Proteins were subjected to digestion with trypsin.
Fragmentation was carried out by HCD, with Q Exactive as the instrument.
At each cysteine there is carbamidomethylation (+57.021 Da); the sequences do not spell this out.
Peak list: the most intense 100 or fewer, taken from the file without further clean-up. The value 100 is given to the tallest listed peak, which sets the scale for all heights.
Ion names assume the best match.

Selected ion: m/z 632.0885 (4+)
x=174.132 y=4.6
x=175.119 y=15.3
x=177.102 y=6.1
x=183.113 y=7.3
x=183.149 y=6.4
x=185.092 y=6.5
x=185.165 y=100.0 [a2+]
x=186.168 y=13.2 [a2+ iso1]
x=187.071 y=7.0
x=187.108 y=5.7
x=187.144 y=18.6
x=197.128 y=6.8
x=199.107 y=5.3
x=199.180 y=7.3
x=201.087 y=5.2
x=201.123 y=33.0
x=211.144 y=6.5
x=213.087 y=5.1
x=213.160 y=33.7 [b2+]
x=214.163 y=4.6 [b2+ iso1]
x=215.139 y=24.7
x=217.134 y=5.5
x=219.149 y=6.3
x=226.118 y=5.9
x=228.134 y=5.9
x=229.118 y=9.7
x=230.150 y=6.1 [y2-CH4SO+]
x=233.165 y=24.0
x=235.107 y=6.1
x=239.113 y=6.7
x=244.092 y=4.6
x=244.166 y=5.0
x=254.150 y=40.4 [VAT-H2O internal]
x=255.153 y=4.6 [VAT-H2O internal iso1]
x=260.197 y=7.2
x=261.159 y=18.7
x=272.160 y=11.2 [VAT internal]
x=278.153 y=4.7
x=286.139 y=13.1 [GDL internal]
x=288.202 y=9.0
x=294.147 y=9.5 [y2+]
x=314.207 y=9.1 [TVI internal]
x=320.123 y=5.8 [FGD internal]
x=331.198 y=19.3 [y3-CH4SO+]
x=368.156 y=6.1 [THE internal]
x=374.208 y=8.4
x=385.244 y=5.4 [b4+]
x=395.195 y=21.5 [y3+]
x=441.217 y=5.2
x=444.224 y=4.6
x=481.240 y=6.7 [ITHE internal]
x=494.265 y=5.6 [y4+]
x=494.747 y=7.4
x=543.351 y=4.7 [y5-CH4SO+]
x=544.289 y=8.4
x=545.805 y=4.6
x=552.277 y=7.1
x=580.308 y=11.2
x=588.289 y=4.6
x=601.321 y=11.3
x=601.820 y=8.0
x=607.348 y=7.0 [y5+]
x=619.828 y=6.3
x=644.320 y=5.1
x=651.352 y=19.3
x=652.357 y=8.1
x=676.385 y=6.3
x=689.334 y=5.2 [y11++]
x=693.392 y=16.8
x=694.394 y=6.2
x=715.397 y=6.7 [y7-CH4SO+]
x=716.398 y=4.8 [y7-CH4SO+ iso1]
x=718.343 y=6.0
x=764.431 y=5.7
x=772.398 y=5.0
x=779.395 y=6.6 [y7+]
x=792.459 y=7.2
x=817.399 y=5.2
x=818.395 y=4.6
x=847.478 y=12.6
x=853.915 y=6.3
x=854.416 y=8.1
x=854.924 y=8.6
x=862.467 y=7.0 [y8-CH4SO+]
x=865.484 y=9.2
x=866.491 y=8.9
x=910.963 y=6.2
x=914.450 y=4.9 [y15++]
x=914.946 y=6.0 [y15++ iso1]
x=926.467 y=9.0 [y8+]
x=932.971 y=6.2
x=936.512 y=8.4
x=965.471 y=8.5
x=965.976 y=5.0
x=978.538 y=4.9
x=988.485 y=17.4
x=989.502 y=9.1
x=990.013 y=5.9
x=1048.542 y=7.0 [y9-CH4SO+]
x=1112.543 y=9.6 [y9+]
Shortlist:
  LVATVITHELAHQWFGDLVTM[+15.9949]K (high)
Modifications: oxidation on M21
Theoretical neutral mass: 2524.3148 Da
Mass error: +4.0 ppm
Share of listed intensity explained: 40%
Backbone bonds with an ion: 11 of 21
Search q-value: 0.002
Residues whose order the peaks leave open: L1-V2, A3-T4, V5-T7, H8-A11, H12-Q13, G16-D17, M21-K22